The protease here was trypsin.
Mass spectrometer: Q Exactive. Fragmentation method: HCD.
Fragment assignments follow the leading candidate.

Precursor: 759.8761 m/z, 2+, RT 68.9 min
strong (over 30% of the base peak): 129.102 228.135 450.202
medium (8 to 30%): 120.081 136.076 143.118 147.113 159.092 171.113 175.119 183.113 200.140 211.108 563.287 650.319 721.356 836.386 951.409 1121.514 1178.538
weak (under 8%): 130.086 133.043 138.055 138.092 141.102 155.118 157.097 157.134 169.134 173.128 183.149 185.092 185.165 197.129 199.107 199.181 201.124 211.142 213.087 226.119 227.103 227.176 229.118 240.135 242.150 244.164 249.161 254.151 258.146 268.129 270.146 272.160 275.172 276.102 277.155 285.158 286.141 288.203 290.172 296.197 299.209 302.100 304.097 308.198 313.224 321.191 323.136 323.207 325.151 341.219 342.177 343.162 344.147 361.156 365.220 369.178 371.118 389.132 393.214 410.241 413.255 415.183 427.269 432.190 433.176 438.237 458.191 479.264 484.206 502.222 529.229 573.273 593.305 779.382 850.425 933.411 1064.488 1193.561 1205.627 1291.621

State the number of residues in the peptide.
Residue count: 14.

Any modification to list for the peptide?
Yes, it bears carbamidomethylation on C12 and methylation on E13.

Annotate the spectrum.
y1 +K 147.113, y2 +E(+14.02) 290.172, y3 +C(+57.02) 450.202, y4 +L 563.287, y5 +S 650.319, y6 +A 721.356, y7 +D 836.386, y8 +D 951.409, y9 +I 1064.488, y10 +G 1121.514, y11 +G 1178.538, y12 +L 1291.621, b2 +IN 228.135, b3 +L 341.219, y1-H2O 129.102, y1-NH3 130.086, y2-H2O 272.160, y3-H2O 432.190, y3-NH3 433.176, b2-NH3 211.108, b3-H2O 323.207, b5-NH3 438.237, a2 200.140, a3 313.224, internal LG-CO 143.118, internal LG 171.113, internal SL-CO 173.128, internal SL-H2O 183.113, internal SL 201.124, internal ID 229.118, internal C(+57.02)E(+14.02)-CO 276.102, internal NLG 285.158, internal GID 286.141, internal DDA 302.100, internal C(+57.02)E(+14.02) 304.097, internal NLGG 342.177, internal GGID 343.162, internal IDD 344.147, internal SLC(+57.02) 361.156, internal DDAS 389.132, internal IDDA 415.183, imm(C(cam)) 133.043

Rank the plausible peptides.
INLGGIDDASLC(+57.02)E(+14.02)K (confidence 90%)